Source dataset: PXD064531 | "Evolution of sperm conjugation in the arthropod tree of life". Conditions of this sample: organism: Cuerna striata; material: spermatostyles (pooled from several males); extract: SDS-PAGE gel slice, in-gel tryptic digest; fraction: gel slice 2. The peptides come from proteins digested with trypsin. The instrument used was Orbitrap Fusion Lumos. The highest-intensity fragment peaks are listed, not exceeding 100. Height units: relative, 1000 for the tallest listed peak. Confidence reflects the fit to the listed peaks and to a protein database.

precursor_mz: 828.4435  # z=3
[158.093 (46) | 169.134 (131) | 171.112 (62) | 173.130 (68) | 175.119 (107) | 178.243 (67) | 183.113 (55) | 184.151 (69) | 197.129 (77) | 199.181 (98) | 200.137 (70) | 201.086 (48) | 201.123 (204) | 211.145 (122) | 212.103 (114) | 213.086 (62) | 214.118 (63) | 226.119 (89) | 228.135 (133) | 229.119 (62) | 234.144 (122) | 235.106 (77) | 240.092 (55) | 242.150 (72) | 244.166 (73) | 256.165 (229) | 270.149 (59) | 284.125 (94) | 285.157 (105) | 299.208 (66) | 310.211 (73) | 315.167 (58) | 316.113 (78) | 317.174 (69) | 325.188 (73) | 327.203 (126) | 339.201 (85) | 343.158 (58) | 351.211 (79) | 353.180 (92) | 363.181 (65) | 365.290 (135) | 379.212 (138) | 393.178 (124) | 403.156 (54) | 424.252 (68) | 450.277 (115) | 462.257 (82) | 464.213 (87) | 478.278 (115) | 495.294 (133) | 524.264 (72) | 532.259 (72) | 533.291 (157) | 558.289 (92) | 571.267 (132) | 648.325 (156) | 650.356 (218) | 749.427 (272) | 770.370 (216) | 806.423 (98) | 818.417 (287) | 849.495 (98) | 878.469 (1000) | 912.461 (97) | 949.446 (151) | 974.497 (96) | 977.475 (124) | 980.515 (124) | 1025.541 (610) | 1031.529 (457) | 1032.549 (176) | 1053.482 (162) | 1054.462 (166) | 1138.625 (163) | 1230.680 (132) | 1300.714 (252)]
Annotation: y2 (234.14); y4 (462.26); y5 (533.29); y6 (648.33); y8 (818.42); y10 (974.50); y11 (1031.53); b2 (171.11); b3 (242.15); b4 (379.21); b5 (478.28); b7 (650.36); b8 (749.43); b9 (878.47); b10 (1025.54); b11 (1138.63); a4 (351.21); a5 (450.28); int GGV (214.12); int IGG (228.14); int LNS (315.17); int DAE (316.11); int IGGV (327.20)
Candidate sequences:
#1 LGAHVTAVEFLNSIGGVGIDAEVSK (very high)
Share of listed intensity explained: 46%
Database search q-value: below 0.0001
Stretches of unproven order: L1-G2, T6-A7, N12-I14, G16-V17, G18-I19, E22-V23, S24-K25